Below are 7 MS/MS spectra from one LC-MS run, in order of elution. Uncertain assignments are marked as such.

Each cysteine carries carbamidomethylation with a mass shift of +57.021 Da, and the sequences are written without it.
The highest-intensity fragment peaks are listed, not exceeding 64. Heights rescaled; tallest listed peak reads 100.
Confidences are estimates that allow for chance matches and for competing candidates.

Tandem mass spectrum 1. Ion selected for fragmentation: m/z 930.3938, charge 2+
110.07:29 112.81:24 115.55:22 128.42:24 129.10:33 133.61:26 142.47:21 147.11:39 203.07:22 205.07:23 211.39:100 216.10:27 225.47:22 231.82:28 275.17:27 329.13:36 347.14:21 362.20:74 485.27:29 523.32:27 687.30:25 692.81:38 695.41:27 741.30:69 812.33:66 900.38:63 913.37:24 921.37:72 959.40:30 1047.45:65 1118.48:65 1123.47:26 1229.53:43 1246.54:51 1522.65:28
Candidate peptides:
1. CSVEHQAFYCSQSQK isolated at M+1, probability 99%
Mods: only the fixed ones | Cleavages seen: 8 of 14
What each peak is:
- 362.20: y(3)
- 921.37: parent-NH3^2
- 741.30: b(6)
- 812.33: b(7)
- 1118.48: y(9)
- 1047.45: y(8)
- 900.38: y(7)
- 1246.54: y(10)
- 147.11: y(1)
- 329.13: b(3)-H2O
- 129.10: y(1)-H2O
- 959.40: b(8)
- 110.07: imm H
- 275.17: y(2)
- 216.10: int(SQ)
- 347.14: b(3)

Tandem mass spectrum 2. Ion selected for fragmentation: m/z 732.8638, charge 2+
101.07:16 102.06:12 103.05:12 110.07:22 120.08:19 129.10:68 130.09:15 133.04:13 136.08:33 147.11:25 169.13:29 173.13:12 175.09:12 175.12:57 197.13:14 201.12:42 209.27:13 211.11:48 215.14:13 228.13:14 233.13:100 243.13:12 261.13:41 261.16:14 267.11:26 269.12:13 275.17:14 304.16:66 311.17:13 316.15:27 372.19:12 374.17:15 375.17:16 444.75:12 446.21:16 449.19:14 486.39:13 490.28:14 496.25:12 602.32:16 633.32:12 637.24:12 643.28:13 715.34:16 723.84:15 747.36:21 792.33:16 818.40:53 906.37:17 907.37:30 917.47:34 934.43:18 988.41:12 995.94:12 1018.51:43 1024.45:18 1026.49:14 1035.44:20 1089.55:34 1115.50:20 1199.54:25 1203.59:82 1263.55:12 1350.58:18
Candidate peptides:
1. M(ox)INATVANTIDER isolated at M+1, probability 99%
Mods: oxidation on M1 | Cleavages seen: 9 of 12
What each peak is:
- 233.13: a(2)
- 1203.59: y(11)
- 304.16: y(2)
- 175.12: y(1)
- 818.40: y(7)
- 1018.51: y(9)
- 261.13: b(2)
- 1089.55: y(10)
- 917.47: y(8)
- 747.36: y(6)
- 375.17: b(3)
- 446.21: b(4)
- 197.13: b(2)-CH4SO
- 311.17: b(3)-CH4SO
- 102.06: imm E
- 633.32: y(5)

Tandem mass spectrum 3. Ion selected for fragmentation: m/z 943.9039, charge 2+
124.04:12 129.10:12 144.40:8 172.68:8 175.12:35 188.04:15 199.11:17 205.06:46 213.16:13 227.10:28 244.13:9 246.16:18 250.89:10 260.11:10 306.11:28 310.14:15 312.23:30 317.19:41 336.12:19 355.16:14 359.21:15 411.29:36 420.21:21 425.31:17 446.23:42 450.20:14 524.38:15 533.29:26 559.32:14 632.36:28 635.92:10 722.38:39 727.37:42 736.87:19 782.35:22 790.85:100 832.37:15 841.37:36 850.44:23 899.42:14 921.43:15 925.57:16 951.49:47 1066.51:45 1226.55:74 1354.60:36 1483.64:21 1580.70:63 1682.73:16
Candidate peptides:
1. GM(ox)TPEQCDTQYLEAAR isolated at M+1, probability 99%
Mods: oxidation on M2 | Cleavages seen: 14 of 15
What each peak is:
- 790.85: y(13)^2
- 1226.55: y(10)
- 1580.70: y(13)
- 951.49: y(8)
- 205.06: b(2)
- 1066.51: y(9)
- 446.23: y(4)
- 317.19: y(3)
- 722.38: y(6)
- 1354.60: y(11)
- 841.37: y(14)^2
- 175.12: y(1)
- 227.10: int(PE)
- 306.11: b(3)
- 850.44: y(7)
- 1483.64: y(12)
- 246.16: y(2)
- 199.11: int(TP)
- 832.37: y(14)-H2O^2
- 559.32: y(5)
- 355.16: int(PEQ)

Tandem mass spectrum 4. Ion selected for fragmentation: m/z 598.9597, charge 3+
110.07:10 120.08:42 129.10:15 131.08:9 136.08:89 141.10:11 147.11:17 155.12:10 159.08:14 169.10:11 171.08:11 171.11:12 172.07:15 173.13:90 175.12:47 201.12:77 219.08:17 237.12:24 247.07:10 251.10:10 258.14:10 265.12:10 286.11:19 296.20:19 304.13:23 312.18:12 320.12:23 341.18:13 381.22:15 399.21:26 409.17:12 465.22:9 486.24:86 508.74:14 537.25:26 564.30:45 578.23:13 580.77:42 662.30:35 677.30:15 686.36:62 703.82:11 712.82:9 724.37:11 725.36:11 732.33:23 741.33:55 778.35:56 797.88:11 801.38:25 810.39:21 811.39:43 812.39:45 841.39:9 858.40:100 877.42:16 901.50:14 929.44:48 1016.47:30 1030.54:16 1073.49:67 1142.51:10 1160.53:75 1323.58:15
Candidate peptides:
1. LSLGTYSGTAGDSLSGH(ox)R, probability 20%
2. LSIGTYSGTAGDSLSGH(ox)R, probability 20%
What each peak is, taking the likeliest candidate:
- 173.13: a(2)
- 136.08: imm Y
- 201.12: b(2)
- 1160.53: y(12)
- 1073.49: y(11)
- 741.33: y(15)^2
- 175.12: y(1)
- 580.77: y(12)^2
- 662.30: y(13)^2
- 1016.47: y(10)
- 537.25: y(11)^2
- 237.12: int(TY-CO)
- 732.33: y(15)-H2O^2
- 296.20: b(3)-H2O
- 1323.58: y(13)
- 508.74: y(10)^2
- 159.08: int(GT)
- 171.11: int(LG)
- 409.17: int(GTYS)
- 797.88: y(16)^2
- 703.82: y(14)-H2O^2
- 258.14: int(SLG)
- 251.10: int(YS)
- 110.07: imm H
- 1142.51: y(12)-H2O
- 265.12: int(TY)
- 841.39: y(17)^2
- 712.82: y(14)^2
- 131.08: int(GT-CO)

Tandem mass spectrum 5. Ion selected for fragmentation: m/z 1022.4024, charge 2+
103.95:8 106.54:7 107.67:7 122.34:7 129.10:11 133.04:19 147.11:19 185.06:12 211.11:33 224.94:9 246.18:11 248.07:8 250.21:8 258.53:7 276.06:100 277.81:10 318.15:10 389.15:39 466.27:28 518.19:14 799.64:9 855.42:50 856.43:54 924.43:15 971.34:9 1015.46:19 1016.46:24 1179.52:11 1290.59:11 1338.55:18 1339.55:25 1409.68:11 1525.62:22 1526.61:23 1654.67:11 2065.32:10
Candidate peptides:
1. CDLEGECYCPYEGYVK isolated at M+2, probability 99%
Mods: only the fixed ones | Cleavages seen: 9 of 15
What each peak is:
- 276.06: b(2)
- 856.43: y(7) 13C
- 855.42: y(7)
- 389.15: b(3)
- 466.27: y(4)
- 1339.55: y(10) 13C
- 1016.46: y(8) 13C
- 1015.46: y(8)
- 147.11: y(1)
- 133.04: a(1)
- 1338.55: y(10)
- 518.19: b(4)
- 246.18: y(2)
- 129.10: y(1)-H2O
- 248.07: a(2)

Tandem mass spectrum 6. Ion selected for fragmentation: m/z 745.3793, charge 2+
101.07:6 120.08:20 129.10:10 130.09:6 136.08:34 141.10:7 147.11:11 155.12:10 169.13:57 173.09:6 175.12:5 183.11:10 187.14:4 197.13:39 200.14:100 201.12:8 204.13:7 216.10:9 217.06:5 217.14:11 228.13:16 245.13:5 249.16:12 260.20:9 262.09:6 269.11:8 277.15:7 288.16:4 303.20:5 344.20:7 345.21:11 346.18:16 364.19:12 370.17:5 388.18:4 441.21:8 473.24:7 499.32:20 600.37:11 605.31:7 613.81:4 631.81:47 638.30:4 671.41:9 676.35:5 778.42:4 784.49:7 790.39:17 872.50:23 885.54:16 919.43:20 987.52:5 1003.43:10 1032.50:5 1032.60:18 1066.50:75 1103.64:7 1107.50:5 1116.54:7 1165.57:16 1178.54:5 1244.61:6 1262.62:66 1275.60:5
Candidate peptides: unassigned

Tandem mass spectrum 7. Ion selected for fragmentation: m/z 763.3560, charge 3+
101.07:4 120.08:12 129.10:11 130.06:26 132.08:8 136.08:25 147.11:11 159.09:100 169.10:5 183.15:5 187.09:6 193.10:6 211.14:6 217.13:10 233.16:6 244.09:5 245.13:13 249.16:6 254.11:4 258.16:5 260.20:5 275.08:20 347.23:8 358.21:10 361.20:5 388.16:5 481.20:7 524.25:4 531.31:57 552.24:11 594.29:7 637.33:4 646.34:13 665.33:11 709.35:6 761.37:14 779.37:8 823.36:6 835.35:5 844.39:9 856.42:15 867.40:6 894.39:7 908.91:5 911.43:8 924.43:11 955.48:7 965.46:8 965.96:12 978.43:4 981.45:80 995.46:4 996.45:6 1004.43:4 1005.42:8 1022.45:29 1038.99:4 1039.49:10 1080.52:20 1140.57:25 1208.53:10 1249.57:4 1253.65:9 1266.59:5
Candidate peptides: unknown

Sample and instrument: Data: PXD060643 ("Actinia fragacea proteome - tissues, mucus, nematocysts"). In terms of species, the sample is from Actinia fragacea. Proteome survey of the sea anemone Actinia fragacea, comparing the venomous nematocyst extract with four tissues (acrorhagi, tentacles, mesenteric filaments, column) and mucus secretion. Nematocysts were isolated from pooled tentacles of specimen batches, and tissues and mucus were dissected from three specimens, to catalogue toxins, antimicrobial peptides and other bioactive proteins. SDT lysis with sonication (tissues homogenised), FASP with trypsin digestion, C18 desalting; nano-LC-MS/MS on PepMap C18 column, Q Exactive HF, positive mode, data-dependent top-15 acquisition. Experimental condition: material: nematocysts; extract: SDT buffer protein extract, trypsin digest. The peptides come from proteins digested with trypsin. The measurements were made on Q Exactive HF.